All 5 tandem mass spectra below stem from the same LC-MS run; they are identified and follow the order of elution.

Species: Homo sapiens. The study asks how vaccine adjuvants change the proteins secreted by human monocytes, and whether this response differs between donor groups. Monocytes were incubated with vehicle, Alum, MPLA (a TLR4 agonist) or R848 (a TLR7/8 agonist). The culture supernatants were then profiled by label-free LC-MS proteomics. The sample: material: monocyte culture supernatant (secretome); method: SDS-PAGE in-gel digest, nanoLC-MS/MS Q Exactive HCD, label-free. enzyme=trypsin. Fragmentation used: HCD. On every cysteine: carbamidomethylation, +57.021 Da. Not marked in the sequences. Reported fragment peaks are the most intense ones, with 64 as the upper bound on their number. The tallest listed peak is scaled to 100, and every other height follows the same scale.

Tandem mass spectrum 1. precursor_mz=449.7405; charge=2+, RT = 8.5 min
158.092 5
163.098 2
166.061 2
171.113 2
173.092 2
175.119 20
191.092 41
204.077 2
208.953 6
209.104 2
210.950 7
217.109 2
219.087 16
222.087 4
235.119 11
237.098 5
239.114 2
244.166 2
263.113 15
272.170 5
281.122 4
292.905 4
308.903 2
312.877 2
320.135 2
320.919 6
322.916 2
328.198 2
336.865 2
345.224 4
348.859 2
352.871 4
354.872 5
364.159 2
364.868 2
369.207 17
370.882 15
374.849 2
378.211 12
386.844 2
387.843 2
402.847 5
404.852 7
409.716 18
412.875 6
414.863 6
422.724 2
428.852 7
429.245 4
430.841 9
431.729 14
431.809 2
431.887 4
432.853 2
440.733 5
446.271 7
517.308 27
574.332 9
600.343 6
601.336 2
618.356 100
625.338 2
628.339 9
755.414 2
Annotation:
175.119: y1 +R
345.224: y3 +GI
446.271: y4 +T
517.308: y5 +A
618.356: y6 +T
755.414: y7 +H
378.211: y7(2+)
281.122: b2 +(ac)-TH
158.092: y1-NH3
328.198: y3-NH3
429.245: y4-NH3
600.343: y6-H2O
369.207: y7-H2O(2+)
263.113: b2-H2O
364.159: b3-H2O
440.733: parent-H2O(2+)
171.113: GI internal
173.092: TA internal
239.114: HT internal
Likeliest peptide: (ac)-THTATGIR
Match probability: 99%
Mods: acetylation on the N-terminus
Measured neutral mass: 897.466 Da
Order taken from the database: G6-I7

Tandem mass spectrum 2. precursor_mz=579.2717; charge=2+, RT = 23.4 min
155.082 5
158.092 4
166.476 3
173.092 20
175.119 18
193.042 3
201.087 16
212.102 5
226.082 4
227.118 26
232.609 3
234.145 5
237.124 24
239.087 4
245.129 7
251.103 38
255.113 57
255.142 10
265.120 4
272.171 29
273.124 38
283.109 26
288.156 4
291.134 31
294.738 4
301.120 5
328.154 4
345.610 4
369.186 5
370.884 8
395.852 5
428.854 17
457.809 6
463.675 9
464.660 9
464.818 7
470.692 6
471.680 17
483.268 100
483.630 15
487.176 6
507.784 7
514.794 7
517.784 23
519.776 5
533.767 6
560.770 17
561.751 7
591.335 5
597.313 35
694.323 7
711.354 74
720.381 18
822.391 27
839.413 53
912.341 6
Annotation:
175.119: y1 +R
272.171: y2 +P
483.268: y4 +PN
597.313: y5 +N
711.354: y6 +N
839.413: y7 +Q
158.092: y1-NH3
369.186: y3-NH3
694.323: y6-NH3
822.391: y7-NH3
301.120: b2-H2O
291.134: a2
212.102: NP internal
Likeliest peptide: (ac)-EFQNNPNPR
Match probability: 99%
Mods: acetylation on the N-terminus
Measured neutral mass: 1156.529 Da
Order taken from the database: E1-F2, P6-N7

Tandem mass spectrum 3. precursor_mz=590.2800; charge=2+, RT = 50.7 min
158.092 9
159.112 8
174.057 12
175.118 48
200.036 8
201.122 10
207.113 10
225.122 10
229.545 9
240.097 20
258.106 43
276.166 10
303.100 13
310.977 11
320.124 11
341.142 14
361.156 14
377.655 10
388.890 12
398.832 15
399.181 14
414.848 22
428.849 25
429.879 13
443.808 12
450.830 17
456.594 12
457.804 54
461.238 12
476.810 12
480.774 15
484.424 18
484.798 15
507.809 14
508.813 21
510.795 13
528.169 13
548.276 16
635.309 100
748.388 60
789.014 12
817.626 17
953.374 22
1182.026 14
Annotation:
175.118: y1 +R
276.166: y2 +T
461.238: y4 +AN
548.276: y5 +S
635.309: y6 +S
748.388: y7 +L
158.092: y1-NH3
Likeliest peptide: (carb)-MEQLSSANTR
Match probability: 90%
Mods: carbamylation on the N-terminus
Measured neutral mass: 1178.545 Da
Order taken from the database: M1-Q3, A7-N8

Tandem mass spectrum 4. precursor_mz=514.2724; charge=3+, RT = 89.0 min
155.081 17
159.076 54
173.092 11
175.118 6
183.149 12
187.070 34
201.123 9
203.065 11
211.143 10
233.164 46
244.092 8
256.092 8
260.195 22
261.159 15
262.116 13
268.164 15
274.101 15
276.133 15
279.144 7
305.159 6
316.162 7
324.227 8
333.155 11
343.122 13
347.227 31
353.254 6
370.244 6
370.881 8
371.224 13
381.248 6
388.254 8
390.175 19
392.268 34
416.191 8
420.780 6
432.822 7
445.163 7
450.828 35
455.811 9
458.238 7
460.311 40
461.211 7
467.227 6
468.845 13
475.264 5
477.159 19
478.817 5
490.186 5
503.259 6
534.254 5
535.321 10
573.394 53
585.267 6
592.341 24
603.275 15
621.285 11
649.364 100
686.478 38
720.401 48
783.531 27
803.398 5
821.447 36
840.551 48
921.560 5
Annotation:
260.195: y2 +IK
388.254: y3 +Q
535.321: y4 +F
268.164: y4(2+)
592.341: y5 +G
649.364: y6 +G
720.401: y7 +A
821.447: y8 +T
261.159: b2 +FL
534.254: b5 +SDA
621.285: b6 +S
370.244: y3-H2O
371.224: y3-NH3
603.275: b6-H2O
233.164: a2
256.092: SDA-H2O internal
262.116: GGF internal
274.101: SDA internal
333.155: GFQ internal
390.175: GGFQ internal
Likeliest peptide: FLSDASVTAGGFQIK
Match probability: 99%
Mods: none
Measured neutral mass: 1539.795 Da
Order taken from the database: F1-L2, S3-A5, I14-K15

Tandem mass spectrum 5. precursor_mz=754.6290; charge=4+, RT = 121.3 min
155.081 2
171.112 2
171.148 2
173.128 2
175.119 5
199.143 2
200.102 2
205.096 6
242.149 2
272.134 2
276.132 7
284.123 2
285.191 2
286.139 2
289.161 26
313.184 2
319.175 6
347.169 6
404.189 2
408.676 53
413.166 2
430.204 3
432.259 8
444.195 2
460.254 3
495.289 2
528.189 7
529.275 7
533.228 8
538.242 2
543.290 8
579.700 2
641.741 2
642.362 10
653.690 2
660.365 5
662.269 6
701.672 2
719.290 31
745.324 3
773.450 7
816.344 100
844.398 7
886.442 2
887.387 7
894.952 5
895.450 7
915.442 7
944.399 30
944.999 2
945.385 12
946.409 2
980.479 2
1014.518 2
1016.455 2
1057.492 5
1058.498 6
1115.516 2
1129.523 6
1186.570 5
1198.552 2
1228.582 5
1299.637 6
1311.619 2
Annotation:
175.119: y1 +R
289.161: y2 +N
404.189: y3 +D
533.228: y4 +E
662.269: y5 +E
719.290: y6 +G
816.344: y7 +P
408.676: y7(2+)
887.387: y8 +A
444.195: y8(2+)
944.399: y9 +G
1057.492: y10 +I
205.096: b2 +FG
276.132: b3 +A
347.169: b4 +A
460.254: b5 +L
660.365: b7 +TV
773.450: b8 +L
894.952: b18(2+)
272.134: y2-NH3
543.290: b6-H2O
642.362: b7-H2O
886.442: b18-NH3(2+)
319.175: a4
432.259: a5
155.081: PG internal
171.112: LG internal
200.102: GAA internal
242.149: AIG internal
284.123: PGE internal
286.139: LGD internal
313.184: GAAL internal
413.166: PGEE internal
528.189: PGEED internal
895.450: b18(2+) M+1
1058.498: y10 M+1
Likeliest peptide: FGAALTVLGDVN(deam)GDKLTDVAIGAPGEEDNR
Match probability: 99%
Mods: deamidation on N12
Measured neutral mass: 3014.487 Da
Order taken from the database: F1-G2, T6-V7, G9-D18, V19-A20